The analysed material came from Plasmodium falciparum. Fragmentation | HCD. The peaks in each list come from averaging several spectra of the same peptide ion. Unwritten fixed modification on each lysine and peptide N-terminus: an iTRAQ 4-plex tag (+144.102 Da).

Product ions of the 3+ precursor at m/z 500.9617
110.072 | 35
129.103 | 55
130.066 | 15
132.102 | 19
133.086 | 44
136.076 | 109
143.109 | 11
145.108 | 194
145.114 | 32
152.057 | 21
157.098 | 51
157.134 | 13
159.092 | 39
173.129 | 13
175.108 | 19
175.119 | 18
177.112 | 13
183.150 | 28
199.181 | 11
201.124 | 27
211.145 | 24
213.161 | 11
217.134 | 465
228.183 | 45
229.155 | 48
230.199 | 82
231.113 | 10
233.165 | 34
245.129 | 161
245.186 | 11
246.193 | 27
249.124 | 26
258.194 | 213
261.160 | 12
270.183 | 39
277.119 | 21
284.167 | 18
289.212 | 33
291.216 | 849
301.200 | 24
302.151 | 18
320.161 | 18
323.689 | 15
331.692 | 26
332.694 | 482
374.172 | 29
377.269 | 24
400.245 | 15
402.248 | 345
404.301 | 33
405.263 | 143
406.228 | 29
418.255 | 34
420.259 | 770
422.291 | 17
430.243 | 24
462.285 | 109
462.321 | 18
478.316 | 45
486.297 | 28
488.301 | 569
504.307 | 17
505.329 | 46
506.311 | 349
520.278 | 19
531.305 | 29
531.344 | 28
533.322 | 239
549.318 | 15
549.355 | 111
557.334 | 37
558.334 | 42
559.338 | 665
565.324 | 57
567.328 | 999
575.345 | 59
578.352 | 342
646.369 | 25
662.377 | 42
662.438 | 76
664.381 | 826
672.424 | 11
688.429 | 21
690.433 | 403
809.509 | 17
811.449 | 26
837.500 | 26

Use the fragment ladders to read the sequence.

Precursor m/z 500.9617, charge 3+, neutral mass 1499.863 Da.

In the y series, reading runs from the C-terminus and begins at water plus a proton (19.018):
y1 291.216: +272.198 = K(+144.10)
y2 420.259: +129.043 = E
y3 567.328: +147.069 = F
y4 664.381: +97.053 = P
y5 811.449: +147.068 = F
Final y -> MH+: 689.42 = an unread stretch

Stepping through the b ions from the N-terminus, beginning from a proton (1.007):
b1 258.194: +257.187 = L/I with the terminal +144.10
b2 405.263: +147.069 = F
b3 506.311: +101.048 = T
b5 690.433: +184.122 = maybe A + L/I; order not shown
b6 837.500: +147.067 = F

From these steps alone: LFT<gap 184.122>FPFEK. L stands for leucine or isoleucine, which have the same mass.

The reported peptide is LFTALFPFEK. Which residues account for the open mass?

184.122 = AL (calculated 184.121)
Total: 1499.863 Da calculated, 1499.863 Da from the precursor.

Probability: 99%
Fragment assignments:
* 145.108 = whole tag
* 217.134 = int(FP-CO)
* 230.199 = a1
* 231.113 = int(FT-H2O)
* 233.165 = int(LF-CO)
* 245.129 = int(FP)
* 249.124 = int(FT)
* 258.194 = b1
* 261.160 = int(LF)
* 277.119 = int(FE)
* 284.167 = y3²⁺
* 291.216 = y1
* 302.151 = int(FTA-H2O)
* 320.161 = int(FTA)
* 323.689 = y4-H2O²⁺
* 332.694 = y4²⁺
* 374.172 = int(PFE)
* 377.269 = a2
* 402.248 = y2-H2O
* 405.263 = b2
* 406.228 = y5²⁺
* 420.259 = y2
* 478.316 = a3
* 488.301 = b3-H2O
* 506.311 = b3
* 549.318 = y3-H2O
* 559.338 = b4-H2O
* 567.328 = y3
* 646.369 = y4-H2O
* 662.438 = a5
* 664.381 = y4
* 672.424 = b5-H2O
* 690.433 = b5
* 809.509 = a6
* 811.449 = y5
* 837.500 = b6